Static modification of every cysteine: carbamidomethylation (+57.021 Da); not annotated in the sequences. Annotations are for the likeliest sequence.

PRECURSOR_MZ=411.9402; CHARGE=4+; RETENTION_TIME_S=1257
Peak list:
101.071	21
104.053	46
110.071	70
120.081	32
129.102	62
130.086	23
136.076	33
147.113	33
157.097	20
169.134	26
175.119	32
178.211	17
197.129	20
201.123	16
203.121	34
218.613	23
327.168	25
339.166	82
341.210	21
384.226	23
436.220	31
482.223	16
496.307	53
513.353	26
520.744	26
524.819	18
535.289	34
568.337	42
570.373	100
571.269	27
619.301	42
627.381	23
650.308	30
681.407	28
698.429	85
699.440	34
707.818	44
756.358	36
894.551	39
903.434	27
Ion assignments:
104.053: M immonium
110.071: H immonium
120.081: F immonium
175.119: y1
203.121: a2
520.744: y8(2+)
571.269: y9(2+)
619.301: y5
650.308: y11(2+)
707.818: y12(2+)
756.358: y6
903.434: y7
Best candidate: MVDSATHFHGNCLR
Confidence in the match: almost certain, 99%
Mods: only the fixed ones
Elemental formula: C68H105N23O21S2
Precursor error: +1.2 ppm
Intensity explained: 31%
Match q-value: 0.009

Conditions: Recorded for this sample: run type: standard; material: synthetic tryptic peptide pool. The spectra come from Orbitrap Fusion ETD, and fragmentation was by HCD. Source: synthetic peptides.